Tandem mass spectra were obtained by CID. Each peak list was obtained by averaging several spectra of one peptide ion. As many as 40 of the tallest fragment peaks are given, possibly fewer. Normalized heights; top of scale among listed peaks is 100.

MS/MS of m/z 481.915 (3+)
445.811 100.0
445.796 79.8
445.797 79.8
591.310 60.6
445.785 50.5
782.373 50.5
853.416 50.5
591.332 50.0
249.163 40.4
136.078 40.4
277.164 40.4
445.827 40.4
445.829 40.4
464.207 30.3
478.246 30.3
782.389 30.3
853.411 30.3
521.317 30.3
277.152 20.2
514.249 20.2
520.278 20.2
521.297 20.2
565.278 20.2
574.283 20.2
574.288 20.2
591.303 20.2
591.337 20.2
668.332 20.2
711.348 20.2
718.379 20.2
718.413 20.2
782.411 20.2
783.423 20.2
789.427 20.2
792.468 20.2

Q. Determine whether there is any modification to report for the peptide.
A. Yes. Modification list: oxidation on M8.

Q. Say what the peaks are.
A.
* 591.310 = b(5)
* 853.416 = y(7)
* 249.163 = a(2)
* 136.078 = imm Y
* 478.246 = b(4)
* 782.389 = y(6)
* 521.317 = y(4)
* 277.152 = b(2)
* 574.288 = b(5)-NH3
* 668.332 = y(5)
* 718.379 = y(6)-CH4SO
* 789.427 = y(7)-CH4SO

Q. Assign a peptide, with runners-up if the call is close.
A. YISNIANM[Oxidation]LNFK (99%)